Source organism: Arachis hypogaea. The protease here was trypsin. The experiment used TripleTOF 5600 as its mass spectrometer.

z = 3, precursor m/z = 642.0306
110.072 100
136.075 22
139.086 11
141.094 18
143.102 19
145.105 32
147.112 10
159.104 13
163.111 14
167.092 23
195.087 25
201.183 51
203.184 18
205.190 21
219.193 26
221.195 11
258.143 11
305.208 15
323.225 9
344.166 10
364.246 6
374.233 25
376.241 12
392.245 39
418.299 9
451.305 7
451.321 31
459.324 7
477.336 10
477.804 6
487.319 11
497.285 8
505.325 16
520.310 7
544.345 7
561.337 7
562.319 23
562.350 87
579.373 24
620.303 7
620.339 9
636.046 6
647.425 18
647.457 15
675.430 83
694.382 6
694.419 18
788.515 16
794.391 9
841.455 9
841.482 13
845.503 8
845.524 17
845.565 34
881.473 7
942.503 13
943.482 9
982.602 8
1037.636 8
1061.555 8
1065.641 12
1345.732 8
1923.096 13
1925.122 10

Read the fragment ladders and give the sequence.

The precursor at m/z 642.0306 with charge 3+ has a neutral mass of 1923.070 Da.

The y series goes from the C-terminus, and its starting value is water plus a proton (19.018):
y1 451.321: +432.303 = K(+304.21)
y2 579.373: +128.052 = Q
y4 841.482: +262.109 = a mass that would fit D + F
From the last y ion up to MH+: 1082.60 = a stretch of undetermined residues

Here is the b series, read from the N-terminus and starting from a proton (1.007):
b1 392.245: +391.238 = S with the terminal +304.21
b2 505.325: +113.080 = L/I
b3 562.350: +57.025 = G
b4 675.430: +113.080 = L/I
b5 788.515: +113.085 = L/I
b6 845.524: +57.009 = G
b7 982.602: +137.078 = H
b 1345.732: +363.130 = a stretch of undetermined residues
Spacing between the final b ion and MH+ minus water: 560.33 = a stretch of undetermined residues

b 982.602 plus y 841.482 differs from the neutral mass plus two protons by 101.00 = T

The steps fix [iTRAQ8plex]-SLGLLGHT[262.109 Da]QK[iTRAQ8plex], where a mass stands for residues that they leave open. Leu and Ile weigh the same, so both are written L.

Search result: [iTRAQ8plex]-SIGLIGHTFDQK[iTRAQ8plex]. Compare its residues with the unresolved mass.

- FD: calculated 262.095, observed 262.109
Peptide mass: 1923.104 Da (calculated).

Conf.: 99%
Annotated peaks:
y1 +K[iTRAQ8plex]	451.321
y2 +Q	579.373
y4 +FD	841.482
y5 +T	942.503
b1 +[iTRAQ8plex]-S	392.245
b2 +I	505.325
b3 +G	562.350
b4 +L	675.430
b5 +I	788.515
b6 +G	845.524
b7 +H	982.602
b10 +TFD	1345.732
y6-H2O	1061.555
b2-H2O	487.319
b3-H2O	544.345
b8-H2O	1065.641
a1	364.246
a2	477.336
prec-H2O^3+	636.046
internal GH-CO	167.092
internal GH	195.087
imm H	110.072